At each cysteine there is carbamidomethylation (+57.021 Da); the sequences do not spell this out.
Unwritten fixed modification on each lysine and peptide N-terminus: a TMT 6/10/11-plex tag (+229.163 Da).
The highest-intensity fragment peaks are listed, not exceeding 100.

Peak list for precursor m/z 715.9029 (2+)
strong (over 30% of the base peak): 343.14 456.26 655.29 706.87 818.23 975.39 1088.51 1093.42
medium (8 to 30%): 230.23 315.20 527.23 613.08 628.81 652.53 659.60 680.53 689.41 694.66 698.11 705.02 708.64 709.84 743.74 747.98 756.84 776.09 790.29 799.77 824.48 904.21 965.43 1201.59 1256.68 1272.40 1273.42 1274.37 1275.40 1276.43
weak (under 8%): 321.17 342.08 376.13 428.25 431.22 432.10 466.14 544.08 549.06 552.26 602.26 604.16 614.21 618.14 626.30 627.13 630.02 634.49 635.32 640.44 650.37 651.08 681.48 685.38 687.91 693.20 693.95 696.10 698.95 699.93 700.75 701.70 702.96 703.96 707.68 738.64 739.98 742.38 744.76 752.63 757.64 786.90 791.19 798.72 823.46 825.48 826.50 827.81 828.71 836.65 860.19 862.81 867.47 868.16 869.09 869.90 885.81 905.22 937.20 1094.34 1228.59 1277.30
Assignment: LLAQYFQYR
How sure: very high
Other possibilities: none close
Molecular formula: C66[13C]4H104N15[15N]O16
Monoisotopic mass: 1429.7921 Da
Share of listed intensity explained: 50%
Protein: Clavesin-1 (Clvs1, Q9D4C9)
Identified fragments: a1 at 315.20, b1 at 343.14, a2 at 428.25, b2 at 456.26, y3 at 466.14, b3 at 527.23, y4 at 613.08, y4 iso1 at 614.21, b4 at 655.29, p-H2O^2 at 706.87, y5 at 776.09, b5 at 818.23, y6 at 904.21, y6 iso1 at 905.22, b6 at 965.43, y7 at 975.39, y8 at 1088.51, b7 at 1093.42, b7 iso1 at 1094.34, b8 at 1256.68

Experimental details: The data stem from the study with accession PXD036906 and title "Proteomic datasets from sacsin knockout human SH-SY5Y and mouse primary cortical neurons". This one is from Mus musculus. The protease here was trypsin. Ions fragmented via CID. Fragments were measured at unit resolution, so match them within 0.5 m/z.